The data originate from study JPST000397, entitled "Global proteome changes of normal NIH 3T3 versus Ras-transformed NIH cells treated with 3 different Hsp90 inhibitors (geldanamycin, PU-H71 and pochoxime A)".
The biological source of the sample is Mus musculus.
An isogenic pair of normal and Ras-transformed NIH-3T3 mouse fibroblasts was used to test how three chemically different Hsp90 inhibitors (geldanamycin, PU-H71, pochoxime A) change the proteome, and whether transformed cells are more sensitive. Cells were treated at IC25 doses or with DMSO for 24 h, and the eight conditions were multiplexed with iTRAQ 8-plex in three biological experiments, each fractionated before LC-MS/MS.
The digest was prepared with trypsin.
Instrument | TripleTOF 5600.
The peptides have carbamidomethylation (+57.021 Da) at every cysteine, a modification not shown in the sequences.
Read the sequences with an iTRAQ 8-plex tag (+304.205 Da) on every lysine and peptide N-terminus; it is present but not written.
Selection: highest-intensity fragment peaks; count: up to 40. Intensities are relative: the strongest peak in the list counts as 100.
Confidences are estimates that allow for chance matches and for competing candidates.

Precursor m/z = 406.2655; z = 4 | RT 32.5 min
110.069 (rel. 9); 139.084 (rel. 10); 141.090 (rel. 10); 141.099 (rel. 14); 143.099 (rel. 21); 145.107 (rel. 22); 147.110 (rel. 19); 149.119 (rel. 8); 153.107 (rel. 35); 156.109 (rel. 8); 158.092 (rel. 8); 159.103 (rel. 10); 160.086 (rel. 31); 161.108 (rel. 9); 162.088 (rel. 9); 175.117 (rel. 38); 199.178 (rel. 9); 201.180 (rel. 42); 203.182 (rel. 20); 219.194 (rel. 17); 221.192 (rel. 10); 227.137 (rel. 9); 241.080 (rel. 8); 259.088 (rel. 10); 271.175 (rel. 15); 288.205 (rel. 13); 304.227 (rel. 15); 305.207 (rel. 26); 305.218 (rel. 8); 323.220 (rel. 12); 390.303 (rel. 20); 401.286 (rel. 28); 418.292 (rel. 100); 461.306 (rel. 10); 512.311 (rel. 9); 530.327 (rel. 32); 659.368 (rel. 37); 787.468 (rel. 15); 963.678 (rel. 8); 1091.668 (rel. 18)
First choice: LIKEELIR
ID confidence: 0.99
PTMs: only the fixed ones
Calculated monoisotopic mass: 1621.0388 Da
Mass error: -3.6 ppm
Intensity explained: 43%
Source protein: Probable ATP-dependent RNA helicase DDX46 (Ddx46, Q569Z5)
Protein positions: 1009-1016
Taxon: Mus musculus
Precursor neutral mass: 1621.033 Da
Residues the ladder does not order: none
Assigned peaks: 418.292 b1 | 175.117 y1 | 659.368 y5 | 530.327 y4 | 401.286 y3 | 390.303 a1 | 1091.668 y6 | 271.175 y2-NH3 | 288.205 y2 | 512.311 y4-H2O | 158.092 y1-NH3 | 963.678 b3